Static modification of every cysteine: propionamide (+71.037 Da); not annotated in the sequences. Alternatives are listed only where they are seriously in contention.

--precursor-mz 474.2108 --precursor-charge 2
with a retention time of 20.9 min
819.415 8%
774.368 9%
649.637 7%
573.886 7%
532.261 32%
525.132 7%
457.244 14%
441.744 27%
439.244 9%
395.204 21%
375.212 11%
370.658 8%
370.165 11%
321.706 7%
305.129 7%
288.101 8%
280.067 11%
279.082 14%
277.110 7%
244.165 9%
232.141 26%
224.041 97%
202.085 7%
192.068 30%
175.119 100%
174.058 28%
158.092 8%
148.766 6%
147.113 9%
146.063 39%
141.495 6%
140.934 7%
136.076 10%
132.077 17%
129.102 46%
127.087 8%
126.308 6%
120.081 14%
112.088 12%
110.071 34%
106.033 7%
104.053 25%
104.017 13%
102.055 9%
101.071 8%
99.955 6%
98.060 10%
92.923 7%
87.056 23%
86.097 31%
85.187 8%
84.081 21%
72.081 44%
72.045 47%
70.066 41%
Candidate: (+42.01)-MNQHYGR
Confidence: 99%
Other contenders: none
Modified residues: acetylation on the N-terminus; Error: -0.9 ppm; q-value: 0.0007; Stretches of unproven order: none
Peak annotations:
175.119	y1
232.141	y2
395.204	y3
532.261	y4
774.368	y6
174.058	b1
288.101	b2
277.110	b4^2
158.092	y1-17
146.063	a1
87.056	N immonium
101.071	Q immonium
104.053	M immonium
110.071	H immonium
112.088	R-17 immonium
136.076	Y immonium

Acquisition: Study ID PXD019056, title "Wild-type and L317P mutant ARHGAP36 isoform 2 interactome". Species of origin: Mus musculus. The protease used was trypsin.